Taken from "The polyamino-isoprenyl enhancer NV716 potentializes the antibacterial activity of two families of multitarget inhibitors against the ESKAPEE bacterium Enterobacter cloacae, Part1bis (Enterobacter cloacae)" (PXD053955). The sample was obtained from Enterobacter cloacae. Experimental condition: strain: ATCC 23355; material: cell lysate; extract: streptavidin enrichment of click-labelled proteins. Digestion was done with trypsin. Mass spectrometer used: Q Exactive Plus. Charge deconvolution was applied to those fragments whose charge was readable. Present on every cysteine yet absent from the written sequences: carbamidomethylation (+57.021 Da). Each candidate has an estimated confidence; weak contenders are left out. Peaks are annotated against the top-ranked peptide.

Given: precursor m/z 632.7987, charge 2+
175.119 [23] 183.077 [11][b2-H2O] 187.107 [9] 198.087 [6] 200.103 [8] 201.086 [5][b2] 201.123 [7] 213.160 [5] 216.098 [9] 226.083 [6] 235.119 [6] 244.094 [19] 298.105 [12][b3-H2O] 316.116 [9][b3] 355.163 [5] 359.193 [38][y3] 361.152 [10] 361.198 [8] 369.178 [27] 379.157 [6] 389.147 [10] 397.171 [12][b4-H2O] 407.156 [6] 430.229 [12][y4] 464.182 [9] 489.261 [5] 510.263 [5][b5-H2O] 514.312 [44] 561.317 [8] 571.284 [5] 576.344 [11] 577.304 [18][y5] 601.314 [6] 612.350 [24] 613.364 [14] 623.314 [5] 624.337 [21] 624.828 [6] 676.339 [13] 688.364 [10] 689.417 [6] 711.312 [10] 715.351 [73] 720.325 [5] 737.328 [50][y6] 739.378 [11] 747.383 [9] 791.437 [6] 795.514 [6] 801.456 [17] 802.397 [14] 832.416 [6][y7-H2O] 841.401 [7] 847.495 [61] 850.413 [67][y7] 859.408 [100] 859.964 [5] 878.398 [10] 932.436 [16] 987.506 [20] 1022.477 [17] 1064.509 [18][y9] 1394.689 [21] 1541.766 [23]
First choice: EADVICFAPDK
Est. probability: 0.99
Mods: only the fixed ones | Precursor error: +1.8 ppm | Bond coverage: 7 of 10 | Protein match: Glyoxalase (elbB, A0A7H8UCK9)